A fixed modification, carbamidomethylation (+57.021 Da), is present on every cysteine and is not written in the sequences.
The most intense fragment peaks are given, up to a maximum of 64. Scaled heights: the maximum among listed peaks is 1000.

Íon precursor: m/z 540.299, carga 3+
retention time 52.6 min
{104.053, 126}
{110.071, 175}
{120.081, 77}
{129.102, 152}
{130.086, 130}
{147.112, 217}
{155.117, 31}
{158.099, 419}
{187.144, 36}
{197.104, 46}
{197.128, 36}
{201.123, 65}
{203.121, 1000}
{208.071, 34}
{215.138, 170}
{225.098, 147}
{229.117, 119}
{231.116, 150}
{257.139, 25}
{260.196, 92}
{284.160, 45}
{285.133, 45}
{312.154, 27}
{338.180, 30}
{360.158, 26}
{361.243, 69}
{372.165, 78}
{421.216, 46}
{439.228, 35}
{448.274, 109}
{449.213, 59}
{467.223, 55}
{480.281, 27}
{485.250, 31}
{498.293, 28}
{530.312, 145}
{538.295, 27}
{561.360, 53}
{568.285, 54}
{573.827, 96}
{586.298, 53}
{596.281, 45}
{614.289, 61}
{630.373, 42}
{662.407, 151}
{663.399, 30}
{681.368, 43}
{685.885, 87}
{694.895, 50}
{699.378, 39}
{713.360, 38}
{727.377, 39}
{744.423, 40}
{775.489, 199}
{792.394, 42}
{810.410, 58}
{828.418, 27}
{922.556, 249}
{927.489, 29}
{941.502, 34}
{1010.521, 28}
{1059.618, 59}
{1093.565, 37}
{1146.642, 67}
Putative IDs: {"MVEISHFLTLSTIK": 0.99}
Backbone bonds with an ion: 13 of 13; Precursor neutral mass: 1617.875 Da; Residues whose order the peaks leave open: none
Ion assignments: 104.053 M immonium; 110.071 H immonium; 120.081 F immonium; 129.102 y1-H2O; 130.086 y1-NH3; 147.112 y1; 187.144 internal LT-CO; 197.104 internal SH-CO; 197.128 internal LT-H2O; 201.123 internal IS; 203.121 a2; 215.138 internal LT; 225.098 internal SH; 229.117 internal VE; 231.116 b2; 257.139 internal HF-CO; 260.196 y2; 285.133 internal HF; 338.180 internal ISH; 360.158 b3; 361.243 y3; 372.165 internal SHF; 448.274 y4; 467.223 internal EISH; 485.250 internal ISHF; 530.312 y9++; 561.360 y5; 573.827 y10++; 630.373 y11++; 662.407 y6; 685.885 y12-H2O++; 694.895 y12++; 744.423 y13++; 775.489 y7; 922.556 y8; 1059.618 y9; 1146.642 y10

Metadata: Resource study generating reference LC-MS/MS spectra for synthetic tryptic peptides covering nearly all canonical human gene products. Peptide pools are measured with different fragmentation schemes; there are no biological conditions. The sample: run type: standard. MS/MS fragmentation: HCD. Origin: chemical peptide synthesis.